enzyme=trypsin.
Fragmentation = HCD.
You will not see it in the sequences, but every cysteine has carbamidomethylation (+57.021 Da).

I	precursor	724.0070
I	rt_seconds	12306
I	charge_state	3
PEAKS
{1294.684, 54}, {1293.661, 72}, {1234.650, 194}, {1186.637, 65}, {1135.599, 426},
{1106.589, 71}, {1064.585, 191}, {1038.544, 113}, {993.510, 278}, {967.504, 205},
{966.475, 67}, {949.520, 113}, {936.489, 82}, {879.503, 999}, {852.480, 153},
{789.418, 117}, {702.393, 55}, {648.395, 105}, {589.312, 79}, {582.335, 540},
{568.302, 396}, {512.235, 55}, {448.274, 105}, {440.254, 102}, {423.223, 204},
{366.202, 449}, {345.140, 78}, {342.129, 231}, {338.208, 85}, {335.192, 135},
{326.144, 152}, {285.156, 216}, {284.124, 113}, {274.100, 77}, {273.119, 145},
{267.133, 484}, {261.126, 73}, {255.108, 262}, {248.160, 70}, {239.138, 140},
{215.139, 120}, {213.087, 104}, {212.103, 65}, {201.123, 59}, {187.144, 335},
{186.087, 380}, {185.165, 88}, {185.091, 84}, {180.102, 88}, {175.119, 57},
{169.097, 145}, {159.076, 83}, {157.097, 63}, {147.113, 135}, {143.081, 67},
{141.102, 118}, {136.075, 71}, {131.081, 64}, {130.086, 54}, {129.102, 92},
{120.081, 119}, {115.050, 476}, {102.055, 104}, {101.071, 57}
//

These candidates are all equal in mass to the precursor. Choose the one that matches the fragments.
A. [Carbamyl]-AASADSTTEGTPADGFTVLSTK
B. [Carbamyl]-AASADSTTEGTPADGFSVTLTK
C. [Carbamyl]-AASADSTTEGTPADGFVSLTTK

Pick A, [Carbamyl]-AASADSTTEGTPADGFTVLSTK.

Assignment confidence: firm
Assignments: b1 115.050, y11 1135.599, y11++ 568.302, b2 186.087, b3-H2O 255.108, y9 967.504, y8 852.480, b4-H2O 326.144, b3 273.119, y3 335.192, y1 147.113, Imm-F 120.081, y10 1038.544, internal-PAD 284.124, y4 448.274, y6 648.395, Imm-E 102.055, y1-H2O 129.102, internal-ASAD 345.140, y13 1293.661, y2 248.160, y1-NH3 130.086